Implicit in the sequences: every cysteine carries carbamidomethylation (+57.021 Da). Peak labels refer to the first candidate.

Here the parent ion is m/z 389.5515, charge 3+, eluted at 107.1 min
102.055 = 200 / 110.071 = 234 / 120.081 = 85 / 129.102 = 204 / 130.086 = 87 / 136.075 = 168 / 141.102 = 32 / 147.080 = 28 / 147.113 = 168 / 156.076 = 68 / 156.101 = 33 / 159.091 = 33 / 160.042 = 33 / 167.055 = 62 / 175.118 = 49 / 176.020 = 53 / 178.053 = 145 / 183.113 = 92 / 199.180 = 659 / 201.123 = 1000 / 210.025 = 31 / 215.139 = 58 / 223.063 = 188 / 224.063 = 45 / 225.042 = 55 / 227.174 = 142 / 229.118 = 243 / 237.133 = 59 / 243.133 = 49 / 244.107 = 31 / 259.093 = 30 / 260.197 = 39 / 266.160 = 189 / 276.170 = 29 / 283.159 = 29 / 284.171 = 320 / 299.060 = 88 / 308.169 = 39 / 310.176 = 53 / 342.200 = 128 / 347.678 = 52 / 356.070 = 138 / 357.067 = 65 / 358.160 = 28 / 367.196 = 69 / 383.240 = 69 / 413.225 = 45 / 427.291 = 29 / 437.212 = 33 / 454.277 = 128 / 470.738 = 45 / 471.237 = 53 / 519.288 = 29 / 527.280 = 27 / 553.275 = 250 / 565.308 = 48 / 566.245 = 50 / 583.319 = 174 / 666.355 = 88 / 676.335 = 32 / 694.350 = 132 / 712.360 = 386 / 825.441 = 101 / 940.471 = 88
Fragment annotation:
m/z 147.113: y1 +K
m/z 284.171: y2 +H
m/z 383.240: y3 +V
m/z 454.277: y4 +A
m/z 583.319: y5 +E
m/z 712.360: y6 +E
m/z 825.441: y7 +I
m/z 413.225: y7++
m/z 940.471: y8 +D
m/z 470.738: y8++
m/z 527.280: y9++ +L
m/z 227.174: b2 +LL
m/z 342.200: b3 +D
m/z 129.102: y1-H2O
m/z 130.086: y1-NH3
m/z 266.160: y2-H2O
m/z 565.308: y5-H2O
m/z 283.159: y5-H2O++
m/z 694.350: y6-H2O
m/z 347.678: y6-H2O++
m/z 199.180: a2
m/z 201.123: LD-CO internal
m/z 215.139: IE-CO internal
m/z 229.118: LD internal
m/z 237.133: VH internal
m/z 243.133: IE internal
m/z 259.093: EE internal
m/z 308.169: AVH internal
m/z 358.160: DIE internal
m/z 437.212: EAVH internal
m/z 102.055: imm. E
m/z 110.071: imm. H
m/z 471.237: y8++ 13C
Leading candidate: LLDIEEAVHK, confident, 99%
Mods: none
Molecular formula: C52H87N13O17
Error: -1.4 ppm
Matched intensity: 71%
Bond coverage: 9 of 9
Protein: Xin actin-binding repeat-containing protein 1 (XIRP1, Q702N8)
Protein positions: 1547-1556
Neutral mass: 1165.633 Da
Order taken from the database: none

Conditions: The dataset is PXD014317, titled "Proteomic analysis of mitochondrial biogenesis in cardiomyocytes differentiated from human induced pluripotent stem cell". The study's record names Homo sapiens and Mus musculus. Experimental condition: material: iPSC-derived cardiomyocytes; time: day 105 of differentiation; extract: mitochondria-enriched protein extract. Enzyme used for proteolysis: trypsin. MS instrument: Q Exactive.